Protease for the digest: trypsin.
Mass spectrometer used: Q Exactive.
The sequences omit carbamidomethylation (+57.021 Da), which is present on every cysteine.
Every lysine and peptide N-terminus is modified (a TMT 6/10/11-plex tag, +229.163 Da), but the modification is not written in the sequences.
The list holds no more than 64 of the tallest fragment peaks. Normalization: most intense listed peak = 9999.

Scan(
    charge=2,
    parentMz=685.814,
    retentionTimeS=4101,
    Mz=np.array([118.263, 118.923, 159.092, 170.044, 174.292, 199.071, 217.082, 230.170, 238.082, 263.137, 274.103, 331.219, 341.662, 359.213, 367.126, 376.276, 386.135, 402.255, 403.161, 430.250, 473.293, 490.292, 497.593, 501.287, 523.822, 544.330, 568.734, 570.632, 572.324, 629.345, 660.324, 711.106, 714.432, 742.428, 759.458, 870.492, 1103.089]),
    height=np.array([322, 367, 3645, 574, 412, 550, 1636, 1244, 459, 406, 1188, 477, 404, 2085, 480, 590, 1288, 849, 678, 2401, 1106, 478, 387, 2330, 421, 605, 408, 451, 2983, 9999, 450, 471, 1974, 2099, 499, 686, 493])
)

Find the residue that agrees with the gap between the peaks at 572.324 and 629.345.
Difference 57.021, in line with glycine (G) (residue mass 57.021).

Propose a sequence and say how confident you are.
EAAAGIQWS[Phospho]E (prob. 0.99)

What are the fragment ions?
629.35 b5 | 159.09 W immonium | 572.32 b4 | 430.25 b2 | 501.29 b3 | 742.43 b6 | 359.21 b1 | 714.43 a6 | 217.08 y2-H3PO4 | 230.17 intact tag | 473.29 a3 | 402.26 a2 | 870.49 b7 | 403.16 y3-H3PO4 | 544.33 a4 | 331.22 a1

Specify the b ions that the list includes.
b1, b2, b3, b4, b5, b6 and b7.

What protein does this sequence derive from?
28S rRNA (cytosine(4447)-C(5))-methyltransferase (NOP2, P46087), residues 173 to 182.

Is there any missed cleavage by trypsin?
None were missed.